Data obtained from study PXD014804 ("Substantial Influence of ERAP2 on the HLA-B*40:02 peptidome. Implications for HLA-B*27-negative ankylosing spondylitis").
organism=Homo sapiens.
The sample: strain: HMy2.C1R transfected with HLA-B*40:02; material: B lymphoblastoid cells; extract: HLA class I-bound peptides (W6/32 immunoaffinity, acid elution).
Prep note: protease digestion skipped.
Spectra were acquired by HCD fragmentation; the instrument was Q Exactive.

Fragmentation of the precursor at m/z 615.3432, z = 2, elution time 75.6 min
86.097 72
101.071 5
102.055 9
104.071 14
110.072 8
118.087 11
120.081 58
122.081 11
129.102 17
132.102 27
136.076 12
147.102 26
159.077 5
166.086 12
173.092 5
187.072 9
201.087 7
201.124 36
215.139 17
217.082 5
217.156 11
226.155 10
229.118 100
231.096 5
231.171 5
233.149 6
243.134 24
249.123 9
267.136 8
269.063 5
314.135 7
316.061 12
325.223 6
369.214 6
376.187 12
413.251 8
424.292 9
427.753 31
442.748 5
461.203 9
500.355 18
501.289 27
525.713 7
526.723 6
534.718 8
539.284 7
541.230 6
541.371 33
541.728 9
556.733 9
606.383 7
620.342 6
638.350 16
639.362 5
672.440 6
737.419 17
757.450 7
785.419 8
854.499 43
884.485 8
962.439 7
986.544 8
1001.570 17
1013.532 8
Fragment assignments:
118.087  y1 +V
217.156  y2 +V
541.371  y5 +PKV
757.450  y7 +TD
854.499  y8 +P
427.753  y8²⁺
1001.570  y9 +F
501.289  y9²⁺
229.118  b2 +VE
376.187  b3 +F
1013.532  b9
201.124  a2
217.082  int(TD)
226.155  int(PK)
314.135  int(PTD)
325.223  int(PKV)
424.292  int(PKVV)
461.203  int(FPTD)
539.284  int(PTDPK)
638.350  int(PTDPKV)
102.055  imm. E
120.081  imm. F
Putative IDs:
- VEFPTDPKVVV: 0.99
Chemical formula: C58H92N12O17
Calculated monoisotopic mass: 1228.6703 Da
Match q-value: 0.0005
Organism: Homo sapiens
Order taken from the database: V1-E2, T5-D6, P7-V9